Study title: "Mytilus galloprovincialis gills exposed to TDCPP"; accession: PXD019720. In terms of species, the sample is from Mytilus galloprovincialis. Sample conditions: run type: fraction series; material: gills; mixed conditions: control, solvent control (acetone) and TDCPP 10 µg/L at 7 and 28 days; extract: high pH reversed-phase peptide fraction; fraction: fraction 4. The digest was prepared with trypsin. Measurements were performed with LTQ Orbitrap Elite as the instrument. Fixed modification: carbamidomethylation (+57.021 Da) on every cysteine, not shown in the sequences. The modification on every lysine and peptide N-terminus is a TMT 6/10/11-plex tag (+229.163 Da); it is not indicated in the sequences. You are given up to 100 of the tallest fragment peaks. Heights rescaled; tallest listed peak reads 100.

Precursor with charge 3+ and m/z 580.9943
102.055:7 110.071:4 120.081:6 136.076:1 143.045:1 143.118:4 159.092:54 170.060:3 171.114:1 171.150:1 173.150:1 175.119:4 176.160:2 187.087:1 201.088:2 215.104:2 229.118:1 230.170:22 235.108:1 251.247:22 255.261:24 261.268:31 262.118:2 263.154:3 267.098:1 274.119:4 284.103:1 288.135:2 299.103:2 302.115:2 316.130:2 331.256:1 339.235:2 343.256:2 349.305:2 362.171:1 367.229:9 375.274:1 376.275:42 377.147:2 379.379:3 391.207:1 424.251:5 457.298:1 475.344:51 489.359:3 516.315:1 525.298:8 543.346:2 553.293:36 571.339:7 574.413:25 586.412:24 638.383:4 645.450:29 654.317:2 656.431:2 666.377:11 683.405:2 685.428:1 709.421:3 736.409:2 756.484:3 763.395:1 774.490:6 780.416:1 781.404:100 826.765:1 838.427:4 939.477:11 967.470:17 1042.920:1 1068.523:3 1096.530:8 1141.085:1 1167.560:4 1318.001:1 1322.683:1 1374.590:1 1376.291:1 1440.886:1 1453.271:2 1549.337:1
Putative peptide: HGEIDWEAVVK
Match probability: 0.99
Molecular formula: C74[13C]8H127N17[15N]2O22
Theoretical neutral mass: 1739.9612 Da
Error: -0.1 ppm
Order taken from the database: none
What each peak is: 376.275: y1, 475.344: y2, 574.413: y3, 645.450: y4, 774.490: y5, 367.229: b1, 424.251: b2, 553.293: b3, 666.377: b4, 781.404: b5, 391.207: b5++, 1096.530: b7, 1167.560: b8, 756.484: y5-H2O, 763.395: b5-H2O, 339.235: a1, 525.298: a3, 638.383: a4, 143.118: int. AV-CO, 171.114: int. AV, 201.088: int. EA, 229.118: int. ID, 274.119: int. DW-CO, 288.135: int. WE-CO, 302.115: int. DW, 316.130: int. WE, 102.055: E immonium, 110.071: H immonium, 159.092: W immonium, 230.170: tag ion